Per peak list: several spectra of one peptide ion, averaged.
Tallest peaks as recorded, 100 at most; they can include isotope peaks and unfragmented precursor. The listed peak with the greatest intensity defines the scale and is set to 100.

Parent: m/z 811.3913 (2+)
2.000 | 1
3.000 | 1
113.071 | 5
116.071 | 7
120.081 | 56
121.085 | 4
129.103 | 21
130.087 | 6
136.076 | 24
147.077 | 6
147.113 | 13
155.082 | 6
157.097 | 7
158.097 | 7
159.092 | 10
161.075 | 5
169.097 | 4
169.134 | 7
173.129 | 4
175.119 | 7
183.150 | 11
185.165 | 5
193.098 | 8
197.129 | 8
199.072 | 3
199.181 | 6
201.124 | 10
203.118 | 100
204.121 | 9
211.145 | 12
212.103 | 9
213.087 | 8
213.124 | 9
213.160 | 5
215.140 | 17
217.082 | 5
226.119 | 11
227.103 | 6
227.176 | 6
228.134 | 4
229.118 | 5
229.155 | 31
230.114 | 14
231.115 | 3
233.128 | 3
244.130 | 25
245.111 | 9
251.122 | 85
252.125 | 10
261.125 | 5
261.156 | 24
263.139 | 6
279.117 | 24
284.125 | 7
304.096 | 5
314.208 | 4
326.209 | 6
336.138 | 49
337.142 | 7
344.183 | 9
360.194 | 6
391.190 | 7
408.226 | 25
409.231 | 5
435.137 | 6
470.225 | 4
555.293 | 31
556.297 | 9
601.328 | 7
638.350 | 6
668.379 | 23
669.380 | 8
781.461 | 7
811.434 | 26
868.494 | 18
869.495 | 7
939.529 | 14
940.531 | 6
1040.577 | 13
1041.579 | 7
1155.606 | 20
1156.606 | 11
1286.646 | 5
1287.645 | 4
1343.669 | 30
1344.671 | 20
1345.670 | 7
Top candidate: FMGMDTASILFFNK (99%)
Order not fixed by the main ion series: F1-M2
Interpreted peaks: 251.122 (a2+), 120.081 (F immonium), 336.138 (b3+), 555.293 (y4+), 1343.669 (y12+), 408.226 (y3+), 244.130 (y2-NH3+), 279.117 (b2+), 261.156 (y2+), 668.379 (y5+), 129.103 (y1-H2O+), 1344.671 (y12+ isotope), 1155.606 (y10+), 868.494 (y7+), 939.529 (y8+), 1040.577 (y9+), 147.113 (y1+), 1156.606 (y10+ isotope), 252.125 (a2+ isotope), 201.124 (internal SI), 556.297 (y4+ isotope), 669.380 (y5+ isotope), 869.495 (y7+ isotope), 781.461 (y6+), 337.142 (b3+ isotope), 1041.579 (y9+ isotope), 1345.670 (y12+ 2nd isotope), 199.181 (internal IL-CO), 130.087 (y1-NH3+), 940.531 (y8+ isotope), 435.137 (internal MGMD), 227.176 (internal IL), 1286.646 (y11+), 217.082 (internal DT), 409.231 (y3+ isotope), 304.096 (internal GMD), 1287.645 (y11+ isotope), 314.208 (internal SIL), 121.085 (F immonium isotope), 173.129 (internal SI-CO), 199.072 (internal DT-H2O)

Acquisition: Derived from Escherichia coli. Fragmentation used: HCD.